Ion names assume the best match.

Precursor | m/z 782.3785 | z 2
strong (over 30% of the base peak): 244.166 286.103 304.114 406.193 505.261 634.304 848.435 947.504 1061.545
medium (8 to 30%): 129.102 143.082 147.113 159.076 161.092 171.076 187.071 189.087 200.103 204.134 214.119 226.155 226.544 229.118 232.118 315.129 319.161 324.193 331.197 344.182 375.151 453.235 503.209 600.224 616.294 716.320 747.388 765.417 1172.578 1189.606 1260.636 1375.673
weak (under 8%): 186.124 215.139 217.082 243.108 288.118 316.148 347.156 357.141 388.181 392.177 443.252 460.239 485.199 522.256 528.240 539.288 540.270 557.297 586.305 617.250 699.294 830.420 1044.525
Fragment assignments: 147.113 y1 +K, 204.134 y2 +G, 319.161 y3 +D, 406.193 y4 +S, 505.261 y5 +V, 634.304 y6 +E, 747.388 y7 +I, 848.435 y8 +T, 947.504 y9 +V, 1061.545 y10 +N, 1189.606 y11 +Q, 1260.636 y12 +A, 1375.673 y13 +D, 189.087 b2 +ST, 304.114 b3 +D, 375.151 b4 +A, 503.209 b5 +Q, 617.250 b6 +N, 716.320 b7 +V, 129.102 y1-H2O, 186.124 y2-H2O, 388.181 y4-H2O, 616.294 y6-H2O, 830.420 y8-H2O, 1044.525 y10-NH3, 1172.578 y11-NH3, 586.305 y11-H2O++, 171.076 b2-H2O, 286.103 b3-H2O, 357.141 b4-H2O, 485.199 b5-H2O, 600.224 b6-NH3, 699.294 b7-NH3, 161.092 a2, 347.156 a4, 159.076 int DA-CO, 187.071 int DA, 200.103 int AQ, 214.119 int NV, 215.139 int TI, 217.082 int TD, 229.118 int EV, 243.108 int QN, 288.118 int TDA, 315.129 int DAQ, 316.148 int EVS, 344.182 int TIE, 443.252 int VTIE
Sequence: STDAQNVTIEVSDGK, probability 99%
Formula: C63H106N18O28
Precursor mass error: +0.0 ppm
Matched intensity: 79%
Backbone bonds with an ion: 13 of 14
Source protein: Uncharacterized protein (Ferpe_1343, H9UD27)
Position in protein: 275-289
Organism: Fervidobacterium pennivorans
Precursor neutral mass: 1562.742 Da
Order not fixed by the main ion series: S1-T2

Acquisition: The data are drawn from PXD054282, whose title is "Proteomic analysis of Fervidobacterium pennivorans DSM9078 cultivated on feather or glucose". The sample originates from Fervidobacterium pennivorans DSM 9078. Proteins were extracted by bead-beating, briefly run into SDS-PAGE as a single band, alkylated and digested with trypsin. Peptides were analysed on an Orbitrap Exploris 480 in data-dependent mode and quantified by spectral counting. Recorded for this sample: strain: DSM 9078; genome: CP003260. The protease here was trypsin. The measurements were made on Orbitrap Exploris 480.